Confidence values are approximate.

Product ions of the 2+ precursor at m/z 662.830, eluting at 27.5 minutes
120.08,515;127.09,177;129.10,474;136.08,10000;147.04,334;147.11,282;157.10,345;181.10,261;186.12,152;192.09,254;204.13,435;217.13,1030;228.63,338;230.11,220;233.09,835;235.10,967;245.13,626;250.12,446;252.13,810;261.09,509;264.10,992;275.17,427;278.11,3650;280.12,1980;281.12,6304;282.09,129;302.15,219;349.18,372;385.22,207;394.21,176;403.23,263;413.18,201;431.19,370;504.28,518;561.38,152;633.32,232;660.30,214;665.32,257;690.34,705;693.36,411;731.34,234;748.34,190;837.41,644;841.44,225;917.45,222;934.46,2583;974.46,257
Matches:
  YNIPFGETQAGK, probability 99%
Modified residues: none
Elemental formula: C60H89N15O19
Calculated monoisotopic mass: 1323.6459 Da
Share of listed intensity explained: 61%
Bonds covered: 10 of 11
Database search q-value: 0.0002
Precursor neutral mass: 1323.645 Da
Annotation: 147.11 (y1 +K) | 204.13 (y2 +G) | 275.17 (y3 +A) | 403.23 (y4 +Q) | 504.28 (y5 +T) | 633.32 (y6 +E) | 690.34 (y7 +G) | 837.41 (y8 +F) | 934.46 (y9 +P) | 278.11 (b2 +YN) | 129.10 (y1-H2O) | 186.12 (y2-H2O) | 385.22 (y4-H2O) | 917.45 (y9-NH3) | 261.09 (b2-NH3) | 250.12 (a2) | 217.13 (int PF-CO) | 230.11 (int TQ) | 245.13 (int PF) | 302.15 (int PFG) | 431.19 (int PFGE) | 660.30 (int PFGETQ) | 120.08 (imm F) | 136.08 (imm Y)

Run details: The sample was digested using trypsin. Tandem mass spectra were obtained on Q Exactive HF by means of HCD fragmentation.